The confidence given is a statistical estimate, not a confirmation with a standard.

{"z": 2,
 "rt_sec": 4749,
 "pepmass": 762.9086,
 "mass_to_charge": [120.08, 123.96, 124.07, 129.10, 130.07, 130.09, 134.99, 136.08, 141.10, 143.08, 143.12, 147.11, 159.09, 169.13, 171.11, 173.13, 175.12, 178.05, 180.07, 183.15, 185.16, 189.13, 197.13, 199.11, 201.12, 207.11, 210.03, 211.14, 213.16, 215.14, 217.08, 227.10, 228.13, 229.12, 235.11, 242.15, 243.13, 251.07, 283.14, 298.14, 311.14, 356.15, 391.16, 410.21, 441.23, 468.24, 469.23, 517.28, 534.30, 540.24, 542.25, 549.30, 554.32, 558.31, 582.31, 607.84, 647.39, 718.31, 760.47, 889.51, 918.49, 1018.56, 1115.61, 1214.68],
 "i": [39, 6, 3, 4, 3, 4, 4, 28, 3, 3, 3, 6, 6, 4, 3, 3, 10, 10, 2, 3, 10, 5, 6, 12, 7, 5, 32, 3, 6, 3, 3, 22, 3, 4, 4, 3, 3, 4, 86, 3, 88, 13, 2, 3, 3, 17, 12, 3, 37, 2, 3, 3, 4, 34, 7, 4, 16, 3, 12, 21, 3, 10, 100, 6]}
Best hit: FYVPEELLPVYR
Confidence in the match: very strong, 99%
Lower-ranked matches: none in contention
Calculated monoisotopic mass: 1523.8024 Da | Mass error: +0.2 ppm | Matched intensity: 76% | Bond coverage: 8 of 11 | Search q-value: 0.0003 | Protein match: Pyridoxal kinase (PLOB_00049195, A0ABN8Q1K1) | Protein's organism: Porites lobata | Precursor neutral mass: 1523.803 Da | Residues whose order the peaks leave open: F1-Y2, P9-Y11
Marked peaks: 175.12 y1 | 534.30 y4 | 647.39 y5 | 760.47 y6 | 889.51 y7 | 1018.56 y8 | 1115.61 y9 | 558.31 y9++ | 1214.68 y10 | 607.84 y10++ | 311.14 b2 | 410.21 b3 | 517.28 y4-NH3 | 549.30 y9-H2O++ | 283.14 a2 | 169.13 internal-VP-CO | 183.15 internal-LP-CO | 197.13 internal-VP | 199.11 internal-PE-CO | 211.14 internal-LP | 215.14 internal-EL-CO | 227.10 internal-PE | 243.13 internal-EL | 356.15 internal-PEE | 469.23 internal-PEEL | 582.31 internal-PEELL | 120.08 imm F | 136.08 imm Y

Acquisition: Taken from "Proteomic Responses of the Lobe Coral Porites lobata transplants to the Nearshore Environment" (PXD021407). The material is from Porites lobata. Conditions of this sample: material: coral fragment; extract: host S9 post-mitochondrial protein fraction, tryptic digest. The proteins underwent trypsin digestion. The instrument in this experiment was Q Exactive; ions were fragmented by HCD.